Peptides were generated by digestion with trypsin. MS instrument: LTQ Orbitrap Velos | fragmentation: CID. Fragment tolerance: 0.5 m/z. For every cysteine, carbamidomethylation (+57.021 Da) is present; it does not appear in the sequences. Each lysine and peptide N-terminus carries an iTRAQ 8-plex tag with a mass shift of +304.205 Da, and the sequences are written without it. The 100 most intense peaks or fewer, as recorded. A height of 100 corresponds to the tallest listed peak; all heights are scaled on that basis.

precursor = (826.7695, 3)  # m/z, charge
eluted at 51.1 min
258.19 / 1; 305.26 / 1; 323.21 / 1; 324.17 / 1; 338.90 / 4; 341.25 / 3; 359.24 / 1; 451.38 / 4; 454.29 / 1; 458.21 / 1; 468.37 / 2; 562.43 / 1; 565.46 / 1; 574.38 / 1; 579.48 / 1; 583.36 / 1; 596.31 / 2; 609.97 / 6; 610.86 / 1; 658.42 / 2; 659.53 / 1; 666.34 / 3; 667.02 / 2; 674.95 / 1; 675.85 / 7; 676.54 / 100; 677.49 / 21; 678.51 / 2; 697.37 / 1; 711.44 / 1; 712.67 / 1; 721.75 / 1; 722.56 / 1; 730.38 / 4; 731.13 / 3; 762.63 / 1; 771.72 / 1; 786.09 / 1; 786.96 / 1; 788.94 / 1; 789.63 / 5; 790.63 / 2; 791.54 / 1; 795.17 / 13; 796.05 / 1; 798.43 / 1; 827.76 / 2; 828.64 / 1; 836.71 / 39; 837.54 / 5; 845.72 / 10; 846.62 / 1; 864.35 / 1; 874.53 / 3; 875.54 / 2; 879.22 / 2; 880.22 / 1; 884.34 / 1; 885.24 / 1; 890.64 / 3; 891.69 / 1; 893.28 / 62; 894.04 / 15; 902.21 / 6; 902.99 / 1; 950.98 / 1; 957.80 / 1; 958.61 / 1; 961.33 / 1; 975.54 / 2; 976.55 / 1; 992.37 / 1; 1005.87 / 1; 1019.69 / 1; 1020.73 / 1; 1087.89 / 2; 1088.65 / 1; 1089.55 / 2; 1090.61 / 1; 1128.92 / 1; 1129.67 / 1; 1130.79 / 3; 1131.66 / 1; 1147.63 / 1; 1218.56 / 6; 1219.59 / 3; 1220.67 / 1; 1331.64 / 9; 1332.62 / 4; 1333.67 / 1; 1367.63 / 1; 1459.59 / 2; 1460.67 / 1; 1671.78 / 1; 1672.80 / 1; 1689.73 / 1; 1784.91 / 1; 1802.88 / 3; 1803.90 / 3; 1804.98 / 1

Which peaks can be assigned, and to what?
y1 451.38, y3 676.54, y3 2+ 338.90, y4 789.63, y5 890.64, b4 874.53, b5 975.54, b7 1218.56, b7 2+ 609.97, b8 1331.64, b8 2+ 666.34, b9 2+ 730.38, b10 2+ 795.17, b11 2+ 845.72, b12 1802.88, b12 2+ 902.21, y7-NH3 1130.79, b11-H2O 2+ 836.71, b12-H2O 2+ 893.28, y3 13C 677.49, y4 13C 790.63, b4 13C 875.54, y5 13C 891.69, b5 13C 976.55, y7-NH3 13C 1131.66, b7 13C 1219.59, b8 13C 1332.62, b12 13C 1803.90

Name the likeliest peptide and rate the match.
YQDYTNELQETLPQK
Confidence in the match: very high, 99%
Next best: none

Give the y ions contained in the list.
y1, y3, y4 and y5.